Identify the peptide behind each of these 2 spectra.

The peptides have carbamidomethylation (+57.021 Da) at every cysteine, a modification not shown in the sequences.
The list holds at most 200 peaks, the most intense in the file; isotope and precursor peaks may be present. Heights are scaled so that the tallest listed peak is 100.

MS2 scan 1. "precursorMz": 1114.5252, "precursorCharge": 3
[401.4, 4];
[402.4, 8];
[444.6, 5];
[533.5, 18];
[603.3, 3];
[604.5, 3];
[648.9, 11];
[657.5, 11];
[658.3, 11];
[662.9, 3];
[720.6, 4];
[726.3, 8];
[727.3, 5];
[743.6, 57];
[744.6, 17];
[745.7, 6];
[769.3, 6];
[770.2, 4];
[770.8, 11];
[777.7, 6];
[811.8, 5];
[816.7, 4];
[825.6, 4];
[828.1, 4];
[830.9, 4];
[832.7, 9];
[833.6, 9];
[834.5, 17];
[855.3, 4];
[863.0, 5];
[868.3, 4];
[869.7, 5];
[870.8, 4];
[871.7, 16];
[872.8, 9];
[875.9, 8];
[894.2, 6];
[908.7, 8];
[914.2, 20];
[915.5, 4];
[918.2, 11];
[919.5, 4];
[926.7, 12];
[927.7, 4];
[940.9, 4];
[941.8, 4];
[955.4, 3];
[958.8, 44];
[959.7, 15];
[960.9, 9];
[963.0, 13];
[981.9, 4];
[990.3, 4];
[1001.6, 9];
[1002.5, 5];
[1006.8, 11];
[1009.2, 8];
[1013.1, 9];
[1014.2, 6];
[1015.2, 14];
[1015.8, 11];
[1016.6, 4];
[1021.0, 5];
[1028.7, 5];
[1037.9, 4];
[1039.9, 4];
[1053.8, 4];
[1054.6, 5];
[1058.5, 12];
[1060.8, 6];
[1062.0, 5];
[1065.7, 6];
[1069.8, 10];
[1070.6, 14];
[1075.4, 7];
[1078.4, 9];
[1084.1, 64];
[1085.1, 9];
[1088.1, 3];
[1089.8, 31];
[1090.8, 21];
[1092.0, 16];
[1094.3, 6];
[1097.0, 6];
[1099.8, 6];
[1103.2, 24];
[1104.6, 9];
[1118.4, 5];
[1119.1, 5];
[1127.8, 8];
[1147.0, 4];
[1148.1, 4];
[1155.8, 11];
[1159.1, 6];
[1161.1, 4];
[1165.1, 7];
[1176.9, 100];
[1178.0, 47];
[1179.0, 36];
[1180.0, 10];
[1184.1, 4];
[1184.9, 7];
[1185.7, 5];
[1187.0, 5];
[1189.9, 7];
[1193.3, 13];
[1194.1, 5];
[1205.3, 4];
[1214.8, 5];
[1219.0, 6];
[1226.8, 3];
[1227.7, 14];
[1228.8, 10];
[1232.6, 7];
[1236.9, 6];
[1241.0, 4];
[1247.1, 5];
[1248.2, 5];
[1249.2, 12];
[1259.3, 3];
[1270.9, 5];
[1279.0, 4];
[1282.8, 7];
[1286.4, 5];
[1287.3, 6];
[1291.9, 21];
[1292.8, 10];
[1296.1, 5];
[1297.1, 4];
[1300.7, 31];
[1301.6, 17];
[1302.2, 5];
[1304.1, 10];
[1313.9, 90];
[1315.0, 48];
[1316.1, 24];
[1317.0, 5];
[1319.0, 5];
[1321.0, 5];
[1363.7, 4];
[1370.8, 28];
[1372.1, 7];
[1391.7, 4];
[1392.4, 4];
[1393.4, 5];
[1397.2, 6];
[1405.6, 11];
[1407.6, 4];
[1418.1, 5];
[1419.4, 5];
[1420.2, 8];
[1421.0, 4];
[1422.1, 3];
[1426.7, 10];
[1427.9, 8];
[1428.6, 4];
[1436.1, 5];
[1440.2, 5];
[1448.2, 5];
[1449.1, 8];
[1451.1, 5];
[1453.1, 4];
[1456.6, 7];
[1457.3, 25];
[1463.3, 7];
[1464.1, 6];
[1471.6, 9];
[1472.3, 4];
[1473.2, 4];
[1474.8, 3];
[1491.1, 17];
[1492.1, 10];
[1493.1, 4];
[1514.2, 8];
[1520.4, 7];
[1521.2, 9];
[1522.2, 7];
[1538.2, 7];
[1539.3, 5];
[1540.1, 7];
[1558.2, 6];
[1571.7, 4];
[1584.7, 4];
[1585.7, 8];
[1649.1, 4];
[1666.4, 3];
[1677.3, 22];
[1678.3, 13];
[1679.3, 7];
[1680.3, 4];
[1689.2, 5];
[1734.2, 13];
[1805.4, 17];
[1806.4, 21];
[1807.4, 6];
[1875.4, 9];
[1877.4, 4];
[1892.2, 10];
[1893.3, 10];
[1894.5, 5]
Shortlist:
1. GIFLGDDEWRETAWGASHHSMSQPIMVQR | 99%
Modifications: none | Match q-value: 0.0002 | Protein: Pumilio homolog 2 (PUM2, Q8TB72) | Measured neutral mass: 3340.554 Da | Order not shown by the fragments: G1-F3, L4-D6, D7-E8, R10-A13, G15-S17, P24-I25, V27-R29
Assigned peaks:
* 402.4 = y3
* 533.5 = y4
* 743.6 = y6
* 744.6 = y6 M+1
* 770.8 = y20+++
* 832.7 = y21+++
* 833.6 = y15++
* 871.7 = y7
* 872.8 = y7 M+1
* 914.2 = y23+++
* 926.7 = y16++
* 958.8 = y8
* 959.7 = y8 M+1
* 1009.2 = y26+++
* 1015.2 = b18++
* 1089.8 = y9
* 1090.8 = y9 M+1
* 1176.9 = y10
* 1178.0 = y10 M+1
* 1313.9 = y11
* 1315.0 = y11 M+1
* 1405.6 = b25++
* 1892.2 = b17
* 1893.3 = b17 M+1

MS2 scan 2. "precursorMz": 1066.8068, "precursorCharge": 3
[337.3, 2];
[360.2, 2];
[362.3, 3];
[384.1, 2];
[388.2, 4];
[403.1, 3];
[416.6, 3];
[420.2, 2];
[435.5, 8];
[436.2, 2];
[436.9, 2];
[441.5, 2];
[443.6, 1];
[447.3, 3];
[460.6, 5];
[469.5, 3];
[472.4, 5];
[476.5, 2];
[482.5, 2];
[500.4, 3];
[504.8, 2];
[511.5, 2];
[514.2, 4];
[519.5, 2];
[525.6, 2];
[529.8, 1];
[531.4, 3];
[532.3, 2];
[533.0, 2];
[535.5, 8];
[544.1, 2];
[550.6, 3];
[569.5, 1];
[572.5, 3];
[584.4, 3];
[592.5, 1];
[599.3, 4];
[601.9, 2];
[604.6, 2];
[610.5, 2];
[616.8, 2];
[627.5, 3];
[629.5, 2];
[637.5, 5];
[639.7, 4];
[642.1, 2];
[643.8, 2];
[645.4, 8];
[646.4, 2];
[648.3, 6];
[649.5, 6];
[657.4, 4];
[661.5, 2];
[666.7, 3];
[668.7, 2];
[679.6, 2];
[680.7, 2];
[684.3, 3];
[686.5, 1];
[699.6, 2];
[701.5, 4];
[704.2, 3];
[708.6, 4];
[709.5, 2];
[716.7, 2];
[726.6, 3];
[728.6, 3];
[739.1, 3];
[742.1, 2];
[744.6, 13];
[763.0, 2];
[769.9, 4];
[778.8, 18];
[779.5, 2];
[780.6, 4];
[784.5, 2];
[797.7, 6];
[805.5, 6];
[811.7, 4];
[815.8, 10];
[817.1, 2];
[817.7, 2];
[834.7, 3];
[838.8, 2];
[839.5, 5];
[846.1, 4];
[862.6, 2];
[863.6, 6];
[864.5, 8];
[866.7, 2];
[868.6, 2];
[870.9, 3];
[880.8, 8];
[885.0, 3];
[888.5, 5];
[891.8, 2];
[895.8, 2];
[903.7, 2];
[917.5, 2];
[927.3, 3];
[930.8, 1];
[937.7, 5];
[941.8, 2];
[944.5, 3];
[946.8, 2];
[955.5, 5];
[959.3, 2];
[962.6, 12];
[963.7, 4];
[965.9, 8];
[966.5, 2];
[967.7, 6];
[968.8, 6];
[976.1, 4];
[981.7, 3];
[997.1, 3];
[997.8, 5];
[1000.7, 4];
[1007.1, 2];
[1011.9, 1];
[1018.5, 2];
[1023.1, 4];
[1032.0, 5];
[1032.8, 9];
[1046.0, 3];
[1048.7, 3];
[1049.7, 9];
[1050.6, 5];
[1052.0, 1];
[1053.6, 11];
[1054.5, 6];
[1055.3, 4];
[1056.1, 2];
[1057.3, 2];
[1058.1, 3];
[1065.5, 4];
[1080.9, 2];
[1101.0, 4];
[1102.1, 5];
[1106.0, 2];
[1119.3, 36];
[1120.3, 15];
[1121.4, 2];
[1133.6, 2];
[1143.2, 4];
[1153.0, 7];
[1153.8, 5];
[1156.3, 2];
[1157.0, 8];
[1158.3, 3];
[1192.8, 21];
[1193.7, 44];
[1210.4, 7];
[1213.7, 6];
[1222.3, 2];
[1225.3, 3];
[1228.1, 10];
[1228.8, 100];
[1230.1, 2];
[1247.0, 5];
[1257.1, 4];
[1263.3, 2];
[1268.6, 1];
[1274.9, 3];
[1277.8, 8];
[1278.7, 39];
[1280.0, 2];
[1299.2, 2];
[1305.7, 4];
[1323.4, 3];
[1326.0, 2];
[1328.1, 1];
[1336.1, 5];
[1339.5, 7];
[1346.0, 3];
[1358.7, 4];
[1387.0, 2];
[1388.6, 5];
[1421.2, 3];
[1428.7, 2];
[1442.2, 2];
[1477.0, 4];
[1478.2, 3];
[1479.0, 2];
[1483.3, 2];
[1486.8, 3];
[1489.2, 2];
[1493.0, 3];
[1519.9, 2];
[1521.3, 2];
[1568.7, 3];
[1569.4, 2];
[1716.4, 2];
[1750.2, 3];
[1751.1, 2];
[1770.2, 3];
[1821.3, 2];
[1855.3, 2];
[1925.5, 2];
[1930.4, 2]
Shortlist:
1. DEDGDLVAFSSDEELTMAMSYVKDDIFR | 90%
Modifications: none | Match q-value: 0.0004 | Protein: Sequestosome-1 (SQSTM1, Q13501) | Measured neutral mass: 3197.399 Da | Order not shown by the fragments: D1-L6, S11-D24, I26-R28
Assigned peaks:
* 435.5 = y3
* 550.6 = y4
* 645.4 = b6
* 646.4 = b6 M+1
* 744.6 = b7
* 815.8 = b8
* 962.6 = b9
* 1049.7 = b10
* 1050.6 = b10 M+1
* 1119.3 = y19++
* 1192.8 = y20++
* 1228.1 = y21++
* 1277.8 = y22++

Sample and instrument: Organism of origin: Homo sapiens. FLAG immunoprecipitation of FLAG-tagged PUM1/PUM2 from human cells; proteomic analysis on an LTQ Orbitrap XL. Experimental condition: extract: FLAG immunoprecipitate. Cleavage enzyme: trypsin. Recorded on LTQ Orbitrap XL. Expect fragment mass errors of up to 0.5 m/z.